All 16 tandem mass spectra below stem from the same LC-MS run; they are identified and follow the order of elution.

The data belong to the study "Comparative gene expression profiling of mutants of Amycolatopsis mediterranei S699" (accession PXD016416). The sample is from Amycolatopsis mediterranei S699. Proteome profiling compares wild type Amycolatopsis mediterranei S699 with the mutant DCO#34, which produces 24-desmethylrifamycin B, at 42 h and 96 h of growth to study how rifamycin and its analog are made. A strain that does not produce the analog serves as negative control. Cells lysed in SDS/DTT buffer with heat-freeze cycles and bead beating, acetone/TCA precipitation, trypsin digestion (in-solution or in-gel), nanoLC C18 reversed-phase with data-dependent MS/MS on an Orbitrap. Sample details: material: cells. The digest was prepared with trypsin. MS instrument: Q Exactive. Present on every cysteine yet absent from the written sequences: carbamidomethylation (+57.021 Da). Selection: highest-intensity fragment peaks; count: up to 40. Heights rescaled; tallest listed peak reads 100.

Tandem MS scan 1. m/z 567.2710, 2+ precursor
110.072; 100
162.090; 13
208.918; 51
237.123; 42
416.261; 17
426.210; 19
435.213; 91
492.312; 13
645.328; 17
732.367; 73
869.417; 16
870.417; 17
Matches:
1. TYHSNDAAVR, 0.90
Interpreted peaks: imm(H) 110.072 | a2 237.123 | y4 416.261 | y8-H2O(2+) 426.210 | y8(2+) 435.213 | y6 645.328 | y7 732.367 | y8 869.417 | y8+i 870.417

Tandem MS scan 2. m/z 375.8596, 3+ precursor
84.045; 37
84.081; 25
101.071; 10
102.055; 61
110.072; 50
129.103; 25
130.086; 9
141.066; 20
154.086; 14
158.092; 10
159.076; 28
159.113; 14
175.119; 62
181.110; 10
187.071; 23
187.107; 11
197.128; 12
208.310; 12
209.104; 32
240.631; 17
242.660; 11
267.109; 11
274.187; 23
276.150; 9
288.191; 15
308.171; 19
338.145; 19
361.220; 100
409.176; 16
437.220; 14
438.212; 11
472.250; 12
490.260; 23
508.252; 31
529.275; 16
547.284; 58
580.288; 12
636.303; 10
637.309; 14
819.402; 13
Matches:
1. VAHEAAGESVR, 0.99
Interpreted peaks: imm(E-H2O) 84.045 | imm(E) 102.055 | imm(H) 110.072 | y1-NH3 158.092 | internal GE-CO 159.076 | internal SV-CO 159.113 | y1 175.119 | internal AH-CO 181.110 | internal GE 187.071 | internal SV 187.107 | internal AH 209.104 | internal HE 267.109 | y2 274.187 | b3 308.171 | internal AHE 338.145 | y3 361.220 | b4 437.220 | y4-H2O 472.250 | y4 490.260 | b5 508.252 | y5-H2O 529.275 | y5 547.284 | b7 636.303

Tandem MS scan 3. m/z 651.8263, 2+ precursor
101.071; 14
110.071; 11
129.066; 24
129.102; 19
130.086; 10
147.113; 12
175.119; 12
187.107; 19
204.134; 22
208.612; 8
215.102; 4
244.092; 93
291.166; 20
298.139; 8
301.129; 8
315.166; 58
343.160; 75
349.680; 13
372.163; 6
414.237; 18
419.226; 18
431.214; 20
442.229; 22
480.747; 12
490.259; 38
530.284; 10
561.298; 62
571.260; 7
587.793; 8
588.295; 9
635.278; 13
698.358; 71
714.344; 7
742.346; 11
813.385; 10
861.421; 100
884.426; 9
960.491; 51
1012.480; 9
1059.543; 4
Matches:
1. GADVVYHAAGASGK, 0.99
Interpreted peaks: a2 101.071 | imm(H) 110.071 | b2 129.066 | y1-H2O 129.102 | y1-NH3 130.086 | y1 147.113 | y2-NH3 187.107 | y2 204.134 | internal DV 215.102 | b3 244.092 | y3 291.166 | internal YH 301.129 | a4 315.166 | b4 343.160 | y8(2+) 349.680 | a5 414.237 | y5 419.226 | y9(2+) 431.214 | b5 442.229 | y10(2+) 480.747 | y6 490.259 | y11(2+) 530.284 | y7 561.298 | y12(2+) 587.793 | y12(2+)+i 588.295 | y8 698.358 | b7 742.346 | b8 813.385 | y9 861.421 | b9 884.426 | y10 960.491 | b11 1012.480

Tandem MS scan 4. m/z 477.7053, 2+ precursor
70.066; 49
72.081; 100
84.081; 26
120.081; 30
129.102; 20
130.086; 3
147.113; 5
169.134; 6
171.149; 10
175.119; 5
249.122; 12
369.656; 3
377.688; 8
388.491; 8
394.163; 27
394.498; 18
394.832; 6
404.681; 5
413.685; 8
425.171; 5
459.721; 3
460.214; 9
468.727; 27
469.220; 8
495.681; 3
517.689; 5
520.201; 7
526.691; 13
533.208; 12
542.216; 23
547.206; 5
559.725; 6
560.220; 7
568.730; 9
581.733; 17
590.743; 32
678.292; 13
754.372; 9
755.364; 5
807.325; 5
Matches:
1. FEDETADK, 0.90
Interpreted peaks: imm(K-NH3) 84.081 | imm(F) 120.081 | y1-H2O 129.102 | y1-NH3 130.086 | y1 147.113 | a2 249.122 | y6 678.292 | y7 807.325

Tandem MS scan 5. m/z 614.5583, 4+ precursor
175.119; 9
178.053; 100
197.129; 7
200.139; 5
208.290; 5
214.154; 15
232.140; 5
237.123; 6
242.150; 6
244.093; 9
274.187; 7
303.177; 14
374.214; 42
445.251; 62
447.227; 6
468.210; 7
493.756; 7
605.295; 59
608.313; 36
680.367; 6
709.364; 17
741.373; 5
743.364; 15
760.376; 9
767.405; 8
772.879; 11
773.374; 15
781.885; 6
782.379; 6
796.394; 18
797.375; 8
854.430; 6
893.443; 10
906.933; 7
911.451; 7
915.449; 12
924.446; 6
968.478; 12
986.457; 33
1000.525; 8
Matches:
1. QVHGM[Oxidation]VEKPKPEDAPSTYAAAGR, 0.99
Interpreted peaks: y1 175.119 | a2 200.139 | y2 232.140 | y3 303.177 | y4 374.214 | y5 445.251 | y9(2+) 447.227 | y6 608.313 | y7 709.364 | y21(3+) 743.364 | b14-H2O(2+) 772.879 | b14-NH3(2+) 773.374 | b14(2+) 781.885 | y8 796.394 | y9 893.443 | b17-H2O(2+) 915.449 | b17(2+) 924.446

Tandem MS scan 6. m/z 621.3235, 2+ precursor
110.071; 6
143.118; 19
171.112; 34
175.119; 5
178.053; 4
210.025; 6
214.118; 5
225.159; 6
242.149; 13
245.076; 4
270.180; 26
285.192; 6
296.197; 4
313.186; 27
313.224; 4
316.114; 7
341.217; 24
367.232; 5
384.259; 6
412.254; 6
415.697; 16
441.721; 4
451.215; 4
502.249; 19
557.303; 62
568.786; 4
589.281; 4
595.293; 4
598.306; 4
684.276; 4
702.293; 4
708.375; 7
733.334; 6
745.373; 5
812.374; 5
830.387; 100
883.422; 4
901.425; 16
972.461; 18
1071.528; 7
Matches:
1. AVVAAPGSSPEEK, 0.99
Interpreted peaks: a2 143.118 | b2 171.112 | internal VAA 242.149 | b3 270.180 | a4 313.224 | b4 341.217 | a5 384.259 | b5 412.254 | y8(2+) 415.697 | y9(2+) 451.215 | y4 502.249 | y5 589.281 | y7 733.334 | y8-H2O 812.374 | y8 830.387 | y9 901.425 | y10 972.461 | y11 1071.528

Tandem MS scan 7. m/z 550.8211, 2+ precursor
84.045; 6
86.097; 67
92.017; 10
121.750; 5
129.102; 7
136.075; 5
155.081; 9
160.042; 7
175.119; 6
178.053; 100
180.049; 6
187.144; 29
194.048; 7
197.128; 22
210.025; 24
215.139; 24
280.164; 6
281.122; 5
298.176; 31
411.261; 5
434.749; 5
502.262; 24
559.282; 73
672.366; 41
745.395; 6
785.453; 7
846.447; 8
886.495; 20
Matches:
1. LTTLIGPGGSGK, 0.90
Interpreted peaks: imm(L/I) 86.097 | y1-H2O 129.102 | internal GP 155.081 | a2 187.144 | b2-H2O 197.128 | b2 215.139 | b3-H2O 298.176 | b4-H2O 411.261 | y10-H2O(2+) 434.749 | y6 502.262 | y7 559.282 | y8 672.366 | y9 785.453 | y10 886.495

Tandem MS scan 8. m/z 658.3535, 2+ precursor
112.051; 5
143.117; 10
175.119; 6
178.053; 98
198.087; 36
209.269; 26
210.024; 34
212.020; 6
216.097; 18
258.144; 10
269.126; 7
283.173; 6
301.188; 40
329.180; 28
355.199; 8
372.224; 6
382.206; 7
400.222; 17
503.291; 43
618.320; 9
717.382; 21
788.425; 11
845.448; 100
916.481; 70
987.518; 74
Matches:
1. ASGLAAGAVDAGISR, 0.99
Interpreted peaks: y1 175.119 | b3-H2O 198.087 | b3 216.097 | internal SGL 258.144 | a4 301.188 | b4 329.180 | a5 372.224 | b5-H2O 382.206 | b5 400.222 | y5 503.291 | y6 618.320 | y7 717.382 | y8 788.425 | y9 845.448 | y10 916.481 | y11 987.518

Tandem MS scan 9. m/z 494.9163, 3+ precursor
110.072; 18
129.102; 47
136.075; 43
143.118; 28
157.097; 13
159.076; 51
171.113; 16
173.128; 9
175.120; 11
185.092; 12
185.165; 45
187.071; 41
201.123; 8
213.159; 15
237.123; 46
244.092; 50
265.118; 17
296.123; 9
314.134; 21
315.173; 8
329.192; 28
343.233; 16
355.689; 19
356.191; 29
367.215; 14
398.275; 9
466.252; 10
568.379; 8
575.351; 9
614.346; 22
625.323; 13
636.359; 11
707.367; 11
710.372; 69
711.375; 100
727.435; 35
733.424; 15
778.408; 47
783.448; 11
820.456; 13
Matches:
1. DAGVETTVPFHPGR, 0.90
Interpreted peaks: imm(H) 110.072 | a2 159.076 | y1 175.120 | b2 187.071 | b3 244.092 | y3 329.192 | y6(2+) 355.689 | y4 466.252 | y6 710.372
Probably co-isolated: KVAVIGYGSQGHAHSLSLR, charge 4, m/z 495.77; its peaks: b4 398.275 | b6 568.379 | y5 575.351 | y7 783.448

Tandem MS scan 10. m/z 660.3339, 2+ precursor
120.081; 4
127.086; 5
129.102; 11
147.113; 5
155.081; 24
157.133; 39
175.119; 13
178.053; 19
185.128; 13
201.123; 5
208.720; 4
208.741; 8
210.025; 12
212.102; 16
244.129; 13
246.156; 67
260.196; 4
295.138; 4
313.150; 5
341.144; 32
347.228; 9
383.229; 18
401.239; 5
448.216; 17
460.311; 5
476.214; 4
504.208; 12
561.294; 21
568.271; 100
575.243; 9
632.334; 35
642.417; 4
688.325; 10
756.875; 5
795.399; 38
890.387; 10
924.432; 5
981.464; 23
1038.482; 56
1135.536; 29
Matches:
1. AIPGGEYALSDAR, 0.99
Interpreted peaks: internal PG-CO 127.086 | internal PG 155.081 | a2 157.133 | y1 175.119 | b2 185.128 | internal LS 201.123 | internal PGG 212.102 | y2 246.156 | internal PGGE 341.144 | y4 448.216 | internal PGGEY 504.208 | y5 561.294 | y11(2+) 568.271 | internal PGGEYA 575.243 | y6 632.334 | b7 688.325 | y7 795.399 | y8 924.432 | y9 981.464 | y10 1038.482 | y11 1135.536

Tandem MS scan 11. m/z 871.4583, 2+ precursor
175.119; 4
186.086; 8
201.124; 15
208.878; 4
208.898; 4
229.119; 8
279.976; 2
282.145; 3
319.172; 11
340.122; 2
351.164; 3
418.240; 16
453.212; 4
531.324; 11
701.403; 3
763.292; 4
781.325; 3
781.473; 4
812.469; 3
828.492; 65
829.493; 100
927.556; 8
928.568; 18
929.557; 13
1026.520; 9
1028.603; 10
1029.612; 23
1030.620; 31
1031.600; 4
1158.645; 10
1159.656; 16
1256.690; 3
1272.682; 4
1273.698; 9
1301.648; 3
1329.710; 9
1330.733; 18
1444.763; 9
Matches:
1. EVANGNETVPTVIVGSR, 0.99
Interpreted peaks: y1 175.119 | a2 201.124 | b2 229.119 | b3-H2O 282.145 | y3 319.172 | y4 418.240 | b5-H2O 453.212 | y5 531.324 | y8 828.492 | y9 927.556 | y10 1028.603

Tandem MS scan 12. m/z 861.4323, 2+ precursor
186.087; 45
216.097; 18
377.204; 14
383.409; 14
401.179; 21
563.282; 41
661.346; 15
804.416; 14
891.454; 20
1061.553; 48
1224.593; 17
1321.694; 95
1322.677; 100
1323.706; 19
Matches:
1. ANNTPYGLSAGIWTEK, 0.90
Interpreted peaks: b2 186.087 | internal NT 216.097 | y3 377.204 | b4 401.179 | y4 563.282 | y12(2+) 661.346 | y7 804.416 | y8 891.454 | y10 1061.553 | y12 1321.694

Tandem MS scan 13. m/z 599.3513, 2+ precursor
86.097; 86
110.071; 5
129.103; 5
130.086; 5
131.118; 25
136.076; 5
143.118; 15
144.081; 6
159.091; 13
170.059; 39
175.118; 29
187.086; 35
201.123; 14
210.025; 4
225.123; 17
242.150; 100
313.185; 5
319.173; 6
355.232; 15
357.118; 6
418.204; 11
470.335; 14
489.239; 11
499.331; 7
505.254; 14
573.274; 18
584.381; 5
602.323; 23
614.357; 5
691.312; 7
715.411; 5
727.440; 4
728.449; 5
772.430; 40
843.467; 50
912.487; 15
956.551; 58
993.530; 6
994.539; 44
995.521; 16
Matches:
1. LQIAGILAGADR, 0.99
Interpreted peaks: imm(L/I) 86.097 | y1 175.118 | b2-NH3 225.123 | b2 242.150 | internal QIA 313.185 | b3 355.232 | y4 418.204 | y5 489.239 | y6 602.323 | y7 715.411 | y8 772.430 | y9 843.467 | y10 956.551

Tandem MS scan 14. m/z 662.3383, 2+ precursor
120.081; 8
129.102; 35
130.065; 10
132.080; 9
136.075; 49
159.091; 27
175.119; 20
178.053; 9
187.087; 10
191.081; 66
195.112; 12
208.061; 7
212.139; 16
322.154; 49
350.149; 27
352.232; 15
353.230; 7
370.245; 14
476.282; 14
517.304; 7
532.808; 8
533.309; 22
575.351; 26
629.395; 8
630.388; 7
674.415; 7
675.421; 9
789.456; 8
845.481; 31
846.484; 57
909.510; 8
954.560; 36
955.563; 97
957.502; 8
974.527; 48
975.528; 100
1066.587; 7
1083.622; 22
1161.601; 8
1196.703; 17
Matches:
1. YWEGNVVTSLR, 0.99
Interpreted peaks: imm(Y) 136.075 | imm(W) 159.091 | y1 175.119 | a2 322.154 | b2 350.149 | y4 476.282 | y5 575.351 | y6 674.415 | y8 845.481 | y9-NH3 957.502 | y9 974.527

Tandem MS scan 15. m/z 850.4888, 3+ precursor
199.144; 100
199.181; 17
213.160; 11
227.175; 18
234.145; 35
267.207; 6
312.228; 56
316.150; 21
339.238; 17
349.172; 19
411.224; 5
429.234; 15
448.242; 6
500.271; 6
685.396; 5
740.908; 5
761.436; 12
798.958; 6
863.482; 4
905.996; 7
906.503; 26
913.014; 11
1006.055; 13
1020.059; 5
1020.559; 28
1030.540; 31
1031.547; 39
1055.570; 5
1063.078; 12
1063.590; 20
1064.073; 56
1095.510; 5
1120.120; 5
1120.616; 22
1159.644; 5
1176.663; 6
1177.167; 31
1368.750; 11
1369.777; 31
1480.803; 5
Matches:
1. VVLLSDLLAEQPLKPGDSLLVDSK, 0.90
Interpreted peaks: b2 199.144 | y2 234.145 | b3 312.228 | internal LSD 316.150 | internal PLK 339.238 | y3 349.172 | internal LLSD 429.234 | y4 448.242 | y7 761.436 | y10 1030.540 | y10+i 1031.547 | y20(2+) 1063.078

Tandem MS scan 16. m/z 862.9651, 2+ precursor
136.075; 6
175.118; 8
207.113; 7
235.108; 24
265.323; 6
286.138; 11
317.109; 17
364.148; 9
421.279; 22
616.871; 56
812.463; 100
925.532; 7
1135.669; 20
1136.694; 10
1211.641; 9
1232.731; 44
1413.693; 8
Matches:
1. YAEEPPLIPGAVDVVR, 0.90
Interpreted peaks: imm(Y) 136.075 | y1 175.118 | a2 207.113 | b2 235.108 | internal AVD 286.138 | b3 364.148 | internal PPLI 421.279 | y12(2+) 616.871 | y8 812.463 | y9 925.532 | y11 1135.669 | y12 1232.731